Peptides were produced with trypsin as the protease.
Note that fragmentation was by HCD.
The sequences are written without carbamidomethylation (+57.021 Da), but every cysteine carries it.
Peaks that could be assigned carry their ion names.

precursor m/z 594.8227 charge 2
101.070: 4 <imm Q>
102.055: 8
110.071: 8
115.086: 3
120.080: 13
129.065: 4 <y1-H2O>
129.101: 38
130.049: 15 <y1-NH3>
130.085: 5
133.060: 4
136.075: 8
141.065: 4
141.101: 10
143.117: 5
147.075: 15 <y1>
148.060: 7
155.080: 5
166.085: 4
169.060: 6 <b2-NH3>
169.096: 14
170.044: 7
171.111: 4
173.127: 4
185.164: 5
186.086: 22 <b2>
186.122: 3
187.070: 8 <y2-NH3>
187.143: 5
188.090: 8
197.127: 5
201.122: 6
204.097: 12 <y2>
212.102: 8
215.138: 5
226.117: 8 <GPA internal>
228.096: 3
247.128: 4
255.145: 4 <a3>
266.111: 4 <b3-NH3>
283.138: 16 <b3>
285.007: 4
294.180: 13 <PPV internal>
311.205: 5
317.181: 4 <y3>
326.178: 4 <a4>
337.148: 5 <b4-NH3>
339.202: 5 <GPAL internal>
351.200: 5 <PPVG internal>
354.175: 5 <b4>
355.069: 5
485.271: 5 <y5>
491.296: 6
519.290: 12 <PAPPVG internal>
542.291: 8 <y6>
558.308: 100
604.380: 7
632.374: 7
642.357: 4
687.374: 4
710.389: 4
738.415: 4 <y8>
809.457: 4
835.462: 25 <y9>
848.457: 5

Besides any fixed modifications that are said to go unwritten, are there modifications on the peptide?
Negative.

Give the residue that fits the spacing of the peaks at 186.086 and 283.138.
Here the gap is 97.052, a match for proline (P) with its residue mass of 97.053.

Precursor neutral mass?
1187.631 Da, obtained as 2 × (m/z − 1.00728).

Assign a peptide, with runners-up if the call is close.
ANPAPPVGPALGQ [very high, 99%]